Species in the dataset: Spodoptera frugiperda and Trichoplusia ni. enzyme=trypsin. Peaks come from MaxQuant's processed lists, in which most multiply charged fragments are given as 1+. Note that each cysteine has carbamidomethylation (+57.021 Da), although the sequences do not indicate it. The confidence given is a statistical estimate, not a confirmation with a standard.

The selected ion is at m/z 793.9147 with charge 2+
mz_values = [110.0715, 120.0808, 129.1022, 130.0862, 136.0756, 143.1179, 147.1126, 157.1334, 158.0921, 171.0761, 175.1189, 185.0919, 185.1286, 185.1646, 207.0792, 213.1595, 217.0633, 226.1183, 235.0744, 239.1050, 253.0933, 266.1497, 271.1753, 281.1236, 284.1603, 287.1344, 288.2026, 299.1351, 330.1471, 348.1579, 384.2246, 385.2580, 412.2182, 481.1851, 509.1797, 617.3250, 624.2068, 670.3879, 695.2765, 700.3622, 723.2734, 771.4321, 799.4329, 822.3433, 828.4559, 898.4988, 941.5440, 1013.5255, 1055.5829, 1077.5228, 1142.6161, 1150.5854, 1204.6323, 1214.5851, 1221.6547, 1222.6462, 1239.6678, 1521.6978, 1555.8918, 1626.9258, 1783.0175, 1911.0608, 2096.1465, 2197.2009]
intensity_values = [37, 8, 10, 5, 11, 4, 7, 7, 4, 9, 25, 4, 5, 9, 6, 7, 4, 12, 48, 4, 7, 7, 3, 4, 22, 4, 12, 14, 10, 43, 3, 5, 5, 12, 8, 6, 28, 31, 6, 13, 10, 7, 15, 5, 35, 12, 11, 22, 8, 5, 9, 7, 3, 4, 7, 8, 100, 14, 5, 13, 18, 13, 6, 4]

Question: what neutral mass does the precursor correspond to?
1585.815 Da, the result of (m/z minus 1.00728) times 2.

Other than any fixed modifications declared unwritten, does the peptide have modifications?
Yes, the peptide bears oxidation on M1.

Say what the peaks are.
175.12 -> y1, 288.20 -> y2, 385.26 -> y3, 670.39 -> y6, 771.43 -> y7, 828.46 -> y8, 941.54 -> y9, 1055.58 -> y10, 1142.62 -> y11, 1239.67 -> y12, 235.07 -> b2, 348.16 -> b3, 158.09 -> y1-NH3, 271.18 -> y2-NH3, 1221.65 -> y12-H2O, 1222.65 -> y12-NH3, 171.08 -> b2-CH4SO, 217.06 -> b2-H2O, 284.16 -> b3-CH4SO, 330.15 -> b3-H2O, 207.08 -> a2, 185.09 -> int(PS), 281.12 -> int(PSN-H2O), 299.14 -> int(PSN), 412.22 -> int(LPSN)

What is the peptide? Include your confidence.
M[+15.9949]SLPSNLGTPTSPLR
Probability: 0.99

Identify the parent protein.
Cytochrome b5 reductase 4 isoform X1 (LOC118271835, A0A9R0D826, Spodoptera frugiperda), residues 57 to 71.

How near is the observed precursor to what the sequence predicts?
Calculated m/z: 793.9140; error: +0.9 ppm.

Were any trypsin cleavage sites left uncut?
No site was missed.